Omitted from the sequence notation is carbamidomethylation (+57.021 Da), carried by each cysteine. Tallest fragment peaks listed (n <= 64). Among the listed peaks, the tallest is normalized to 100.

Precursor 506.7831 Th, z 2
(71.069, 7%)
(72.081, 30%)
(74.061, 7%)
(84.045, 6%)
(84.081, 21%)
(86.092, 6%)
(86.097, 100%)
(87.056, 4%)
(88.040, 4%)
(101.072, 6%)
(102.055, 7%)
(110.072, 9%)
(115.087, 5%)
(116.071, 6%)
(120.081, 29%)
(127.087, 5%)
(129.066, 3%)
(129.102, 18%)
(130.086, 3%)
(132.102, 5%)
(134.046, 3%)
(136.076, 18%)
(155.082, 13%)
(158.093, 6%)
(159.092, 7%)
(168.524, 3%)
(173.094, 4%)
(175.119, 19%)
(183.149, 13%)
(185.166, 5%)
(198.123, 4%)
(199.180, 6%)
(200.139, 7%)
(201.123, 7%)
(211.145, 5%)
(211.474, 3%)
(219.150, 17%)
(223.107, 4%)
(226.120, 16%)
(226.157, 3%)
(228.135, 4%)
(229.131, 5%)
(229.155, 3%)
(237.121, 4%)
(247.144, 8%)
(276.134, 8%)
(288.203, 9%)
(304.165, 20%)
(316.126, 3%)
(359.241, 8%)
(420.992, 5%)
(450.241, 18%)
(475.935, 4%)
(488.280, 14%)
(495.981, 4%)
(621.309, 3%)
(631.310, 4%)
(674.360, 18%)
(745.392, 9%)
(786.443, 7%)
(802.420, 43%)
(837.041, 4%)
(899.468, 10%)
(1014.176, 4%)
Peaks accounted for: 175.119 y1 | 359.241 y3 | 488.280 y4 | 674.360 y5 | 745.392 y6 | 802.420 y7 | 899.468 y8 | 450.241 y8^2+ | 211.145 b2 | 158.093 y1-17 | 229.131 y2-17 | 183.149 a2 | 101.072 internal GA-28 | 127.087 internal PG-28 | 129.066 internal GA | 155.082 internal PG | 226.120 internal PGA | 84.045 immonium E-18 | 86.097 immonium L/I | 102.055 immonium E | 159.092 immonium W
Top candidate: LPGAWEIAR, probability 99%
Modifications: none
Chemical formula: C47H73N13O12
Bond coverage: 7 of 8
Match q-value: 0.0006
Measured neutral mass: 1011.552 Da

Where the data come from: The protease used was trypsin. Instrument = Q Exactive; fragmentation = HCD.